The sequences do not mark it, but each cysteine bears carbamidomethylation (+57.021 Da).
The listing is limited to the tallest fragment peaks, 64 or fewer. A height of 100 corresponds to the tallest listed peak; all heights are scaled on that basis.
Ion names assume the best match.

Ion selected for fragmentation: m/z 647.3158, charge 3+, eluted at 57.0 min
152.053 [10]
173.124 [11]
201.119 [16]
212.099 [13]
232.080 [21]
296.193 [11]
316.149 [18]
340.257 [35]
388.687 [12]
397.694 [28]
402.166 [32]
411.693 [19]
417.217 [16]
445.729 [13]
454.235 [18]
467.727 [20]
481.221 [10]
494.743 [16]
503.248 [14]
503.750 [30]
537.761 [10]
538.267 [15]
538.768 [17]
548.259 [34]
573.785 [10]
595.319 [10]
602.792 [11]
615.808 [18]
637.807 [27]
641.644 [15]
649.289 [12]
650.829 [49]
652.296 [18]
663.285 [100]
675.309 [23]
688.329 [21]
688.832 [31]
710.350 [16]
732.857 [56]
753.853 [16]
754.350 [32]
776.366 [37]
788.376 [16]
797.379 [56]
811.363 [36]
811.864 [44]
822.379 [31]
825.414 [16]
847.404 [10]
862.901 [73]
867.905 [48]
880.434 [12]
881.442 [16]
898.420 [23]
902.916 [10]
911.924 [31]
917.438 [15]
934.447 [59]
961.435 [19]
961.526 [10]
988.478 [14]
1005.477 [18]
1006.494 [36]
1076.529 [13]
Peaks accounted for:
mz,ion
417.217,y3
548.259,y4
663.285,y5
776.366,y6
388.687,y6++
934.447,y8
467.727,y8++
1005.477,y9
503.248,y9++
675.309,b6
822.379,b7
411.693,b7++
1006.494,b9
503.750,b9++
688.832,y12-NH3++
917.438,b8-H2O
988.478,b9-H2O
494.743,b9-H2O++
573.785,b11-H2O++
688.329,b13-NH3++
753.853,b14-NH3++
641.644,precursor-NH3+++
316.149,internal SLD
Candidate: DKVGM[+15.9949]QFLAASLDMNQR [0.98]
Mods: oxidation on M5
Chemical formula: C81H134N24O27S2
Calculated mass: 1938.9292 Da
Matched intensity: 39%
Source protein: Internal virion protein (gp36, A9J7C3)
Measured neutral mass: 1938.926 Da
Residues the ladder does not order: D1-Q6, A10-S11, N15-R17

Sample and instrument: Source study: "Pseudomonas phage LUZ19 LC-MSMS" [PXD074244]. Organism of origin: Pseudomonas phage LUZ19. Digestion of the proteins employed trypsin. Data were collected on impact II.